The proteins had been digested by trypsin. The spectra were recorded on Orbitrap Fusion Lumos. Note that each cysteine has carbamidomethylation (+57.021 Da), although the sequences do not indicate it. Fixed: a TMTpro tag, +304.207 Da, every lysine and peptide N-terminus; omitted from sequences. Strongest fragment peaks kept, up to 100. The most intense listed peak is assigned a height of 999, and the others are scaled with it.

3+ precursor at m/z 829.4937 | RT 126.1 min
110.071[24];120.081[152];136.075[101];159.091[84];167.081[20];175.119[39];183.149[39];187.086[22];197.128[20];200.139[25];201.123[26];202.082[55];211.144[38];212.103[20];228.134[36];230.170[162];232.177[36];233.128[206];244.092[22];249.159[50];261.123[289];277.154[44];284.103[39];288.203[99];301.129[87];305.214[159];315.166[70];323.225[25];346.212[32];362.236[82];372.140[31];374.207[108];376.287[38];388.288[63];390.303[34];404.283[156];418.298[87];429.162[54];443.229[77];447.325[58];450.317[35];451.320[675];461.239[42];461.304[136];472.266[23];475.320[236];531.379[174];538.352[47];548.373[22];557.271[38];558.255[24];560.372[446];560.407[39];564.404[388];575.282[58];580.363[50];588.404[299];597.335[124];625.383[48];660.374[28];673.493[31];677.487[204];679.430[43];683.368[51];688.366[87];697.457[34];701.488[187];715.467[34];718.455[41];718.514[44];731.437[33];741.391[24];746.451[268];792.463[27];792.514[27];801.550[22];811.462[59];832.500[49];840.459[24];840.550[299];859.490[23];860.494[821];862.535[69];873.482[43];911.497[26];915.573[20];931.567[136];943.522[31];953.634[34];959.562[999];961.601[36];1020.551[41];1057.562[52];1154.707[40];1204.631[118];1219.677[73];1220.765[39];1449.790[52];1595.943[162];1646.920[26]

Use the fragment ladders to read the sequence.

For the precursor at m/z 829.4937 in charge state 3+, the neutral mass is 2485.459 Da.

The y ions, taken from the C-terminus, build up from water plus a proton (19.018):
y1 451.320: +432.302 = K(+304.21)
y2 564.404: +113.084 = L/I
y3 677.487: +113.083 = L/I
y4 840.550: +163.063 = Y
y5 953.634: +113.084 = L/I
y7 1154.707: +201.073 = tentatively N + S, order unknown
Gap from the last y ion to MH+: 1331.76 = a stretch of undetermined residues

b series, N-terminal residue first, counted from a proton (1.007):
b1 404.283: +403.276 = V with the terminal +304.21
b2 461.304: +57.021 = G
b3 560.372: +99.068 = V
b4 746.451: +186.079 = W
b5 860.494: +114.043 = N
b6 959.562: +99.068 = V
b8 1219.677: +260.115 = tentatively L/I + M(+15.99), or P + Y, order unknown
b 1646.920: +427.243 = a stretch of undetermined residues

From b 1219.677, y 1154.707 and the neutral mass: 113.09 = L/I

These steps get as far as VGVWNV[gap 260.115]L[gap 201.073]LYLLK, leaving the gaps open. I and L are not distinguished.

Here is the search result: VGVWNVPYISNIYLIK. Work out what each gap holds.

- PY: calculated 260.116, observed 260.115
- SN: calculated 201.075, observed 201.073
The peptide's calculated mass is 2485.459 Da.

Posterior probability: 99%
Fragment matches:
136.075  imm(Y)
159.091  imm(W)
197.128  internal-VP
200.139  internal-NI-CO
201.123  internal-IS
202.082  internal-SN
228.134  internal-NI
233.128  internal-PY-CO
249.159  internal-YI-CO
261.123  internal-PY
277.154  internal-YI
301.129  internal-WN
305.214  tag ion
315.166  internal-ISN
374.207  internal-PYI
376.287  a1
404.283  b1
451.320  y1
461.239  internal-PYIS
461.304  b2
560.372  b3
564.404  y2
575.282  internal-PYISN
677.487  y3
688.366  internal-PYISNI
718.455  a4
746.451  b4
832.500  a5
840.550  y4
860.494  b5
931.567  a6
953.634  y5
959.562  b6
1154.707  y7
1219.677  b8
1646.920  b12